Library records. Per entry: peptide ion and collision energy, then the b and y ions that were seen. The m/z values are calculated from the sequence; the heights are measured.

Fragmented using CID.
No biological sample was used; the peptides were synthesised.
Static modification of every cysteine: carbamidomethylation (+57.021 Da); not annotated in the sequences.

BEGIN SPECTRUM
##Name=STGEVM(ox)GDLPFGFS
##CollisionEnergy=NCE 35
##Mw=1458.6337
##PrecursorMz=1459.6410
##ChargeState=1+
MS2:
> 474.219 : 2 <b5>
> 554.261 : 31 <y5>
> 621.255 : 5 <b6>
> 667.345 : 21 <y6>
> 678.276 : 2 <b7>
> 793.303 : 11 <b8>
> 839.393 : 11 <y8>
> 906.387 : 70 <b9>
> 986.429 : 24 <y9>
> 1003.440 : 1 <b10>
> 1085.497 : 9 <y10>
> 1150.509 : 33 <b11>
> 1207.530 : 20 <b12>
> 1214.540 : 1 <y11>
> 1271.561 : 12 <y12>
> 1354.598 : 100 <b13>
> 1372.609 : 4 <y13>
END SPECTRUM

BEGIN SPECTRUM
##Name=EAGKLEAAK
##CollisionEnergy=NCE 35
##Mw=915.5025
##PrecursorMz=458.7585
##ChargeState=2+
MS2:
> 147.113 : 14 <y1>
> 201.087 : 36 <b2>
> 209.618 : 1 <y4^2>
> 218.150 : 2 <y2>
> 250.147 : 1 <b5^2>
> 258.108 : 8 <b3>
> 266.160 : 2 <y5^2>
> 289.187 : 2 <y3>
> 314.669 : 12 <b6^2>
> 330.208 : 6 <y6^2>
> 350.187 : 4 <b7^2>
> 358.719 : 100 <y7^2>
> 386.203 : 19 <b4>
> 394.237 : 9 <y8^2>
> 418.230 : 27 <y4>
> 499.287 : 11 <b5>
> 531.314 : 45 <y5>
> 628.330 : 11 <b6>
> 659.409 : 4 <y6>
> 699.367 : 5 <b7>
> 716.430 : 42 <y7>
> 770.404 : 38 <b8>
> 787.467 : 8 <y8>
END SPECTRUM

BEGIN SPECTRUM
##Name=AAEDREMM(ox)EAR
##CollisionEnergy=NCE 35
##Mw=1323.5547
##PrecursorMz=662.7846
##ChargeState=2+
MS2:
> 246.156 : 74 <y2>
> 327.141 : 1 <y5^2>
> 336.651 : 1 <b6^2>
> 375.199 : 2 <y3>
> 387.151 : 1 <b4>
> 469.713 : 43 <y7^2>
> 522.234 : 7 <y4>
> 527.226 : 69 <y8^2>
> 540.210 : 2 <b9^2>
> 543.252 : 10 <b5>
> 575.729 : 2 <b10^2>
> 627.266 : 6 <y10^2>
> 653.275 : 100 <y5>
> 672.295 : 7 <b6>
> 782.317 : 7 <y6>
> 803.335 : 8 <b7>
> 938.418 : 1 <y7>
> 950.371 : 4 <b8>
> 1053.445 : 1 <y8>
> 1079.413 : 72 <b9>
> 1150.450 : 20 <b10>
END SPECTRUM

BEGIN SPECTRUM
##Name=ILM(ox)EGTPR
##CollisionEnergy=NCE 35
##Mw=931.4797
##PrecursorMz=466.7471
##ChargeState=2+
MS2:
> 175.119 : 2 <y1>
> 227.175 : 23 <b2>
> 272.172 : 19 <y2>
> 280.145 : 1 <y5^2>
> 353.663 : 58 <y6^2>
> 373.219 : 7 <y3>
> 374.211 : 16 <b3>
> 410.205 : 29 <y7^2>
> 430.241 : 26 <y4>
> 503.253 : 10 <b4>
> 559.283 : 47 <y5>
> 560.275 : 13 <b5>
> 661.323 : 7 <b6>
> 706.319 : 100 <y6>
> 758.375 : 1 <b7>
> 819.403 : 7 <y7>
END SPECTRUM

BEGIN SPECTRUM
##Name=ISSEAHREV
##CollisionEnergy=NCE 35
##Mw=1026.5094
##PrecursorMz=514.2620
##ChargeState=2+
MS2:
> 201.123 : 2 <b2>
> 247.129 : 1 <y2>
> 288.155 : 1 <b3>
> 306.167 : 3 <y5^2>
> 370.688 : 2 <y6^2>
> 391.201 : 2 <b7^2>
> 403.230 : 10 <y3>
> 414.204 : 27 <y7^2>
> 417.198 : 1 <b4>
> 455.723 : 18 <b8^2>
> 457.720 : 100 <y8^2>
> 488.235 : 3 <b5>
> 540.289 : 12 <y4>
> 611.326 : 10 <y5>
> 625.294 : 5 <b6>
> 740.369 : 3 <y6>
> 781.395 : 3 <b7>
> 827.401 : 7 <y7>
> 910.438 : 1 <b8>
> 914.433 : 7 <y8>
END SPECTRUM

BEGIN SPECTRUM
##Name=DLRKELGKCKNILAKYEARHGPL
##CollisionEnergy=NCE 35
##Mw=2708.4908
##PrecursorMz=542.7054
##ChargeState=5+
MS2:
> 193.113 : 1 <b3^2>
> 212.121 : 2 <y4^2>
> 217.463 : 1 <y6^3>
> 229.118 : 20 <b2>
> 229.155 : 20 <y2>
> 252.485 : 1 <b6^3>
> 257.161 : 2 <b4^2>
> 260.477 : 4 <y7^3>
> 271.492 : 3 <b7^3>
> 286.176 : 13 <y3>
> 290.172 : 2 <y5^2>
> 314.191 : 2 <b8^3>
> 321.682 : 11 <b5^2>
> 325.690 : 53 <y6^2>
> 357.530 : 5 <y9^3>
> 367.534 : 3 <b9^3>
> 378.224 : 10 <b6^2>
> 381.209 : 8 <y10^3>
> 385.219 : 7 <b3>
> 390.212 : 4 <y7^2>
> 406.735 : 3 <b7^2>
> 410.233 : 46 <b10^3>
> 418.903 : 8 <y11^3>
> 423.235 : 13 <y4>
> 448.247 : 59 <b11^3>
> 456.598 : 19 <y12^3>
> 470.782 : 48 <b8^2>
> 471.743 : 45 <y8^2>
> 494.612 : 27 <y13^3>
> 513.314 : 59 <b4>
> 535.791 : 4 <y9^2>
> 537.311 : 1 <y14^3>
> 547.315 : 8 <b14^3>
> 550.798 : 11 <b9^2>
> 571.309 : 95 <y10^2>
> 579.336 : 15 <y5>
> 590.014 : 30 <b15^3>
> 614.845 : 39 <b10^2>
> 627.851 : 100 <y11^2>
> 633.352 : 18 <y16^3>
> 642.357 : 40 <b5>
> 644.368 : 18 <b16^3>
> 650.373 : 94 <y6>
> 652.360 : 65 <y17^3>
> 671.867 : 15 <b11^2>
> 684.393 : 74 <y12^2>
> 687.382 : 69 <b17^3>
> 690.054 : 31 <y18^3>
> 711.061 : 13 <b18^3>
> 728.409 : 29 <b12^2>
> 733.069 : 17 <y19^3>
> 741.415 : 33 <y13^2>
> 755.441 : 8 <b6>
> 779.416 : 19 <y7>
> 784.951 : 6 <b13^2>
> 805.462 : 1 <y14^2>
> 808.781 : 1 <b20^3>
> 812.462 : 8 <b7>
> 820.469 : 17 <b14^2>
> 827.788 : 3 <b21^3>
> 827.801 : 3 <y21^3>
> 860.139 : 1 <b22^3>
> 865.495 : 1 <y22^3>
> 884.517 : 4 <b15^2>
> 885.478 : 8 <y15^2>
> 940.557 : 4 <b8>
> 942.479 : 23 <y8>
> 949.525 : 1 <y16^2>
> 978.036 : 1 <y17^2>
> 1030.570 : 1 <b17^2>
> 1066.088 : 1 <b18^2>
> 1070.574 : 2 <y9>
> 1099.099 : 1 <y19^2>
> 1100.588 : 1 <b9>
> 1141.611 : 1 <y10>
> 1212.668 : 1 <b20^2>
> 1228.683 : 1 <b10>
> 1254.695 : 1 <y11>
END SPECTRUM

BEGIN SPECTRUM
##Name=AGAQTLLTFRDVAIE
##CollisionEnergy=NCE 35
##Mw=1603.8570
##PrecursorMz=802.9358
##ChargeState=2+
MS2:
> 261.145 : 8 <y2>
> 328.162 : 2 <b4>
> 332.182 : 5 <y3>
> 425.227 : 1 <y7^2>
> 429.209 : 1 <b5>
> 431.250 : 1 <y4>
> 530.301 : 1 <b10^2>
> 532.293 : 1 <y9^2>
> 542.293 : 6 <b6>
> 546.277 : 1 <y5>
> 587.814 : 4 <b11^2>
> 637.349 : 28 <b12^2>
> 639.359 : 1 <y11^2>
> 655.377 : 12 <b7>
> 672.867 : 100 <b13^2>
> 702.378 : 11 <y6>
> 703.388 : 3 <y12^2>
> 729.409 : 80 <b14^2>
> 756.425 : 4 <b8>
> 767.417 : 2 <y14^2>
> 849.446 : 11 <y7>
> 903.493 : 3 <b9>
> 950.494 : 21 <y8>
> 1059.595 : 8 <b10>
> 1063.578 : 18 <y9>
> 1174.621 : 4 <b11>
> 1176.662 : 4 <y10>
> 1273.690 : 36 <b12>
> 1277.710 : 3 <y11>
> 1344.727 : 39 <b13>
> 1405.769 : 1 <y12>
> 1457.811 : 1 <b14>
END SPECTRUM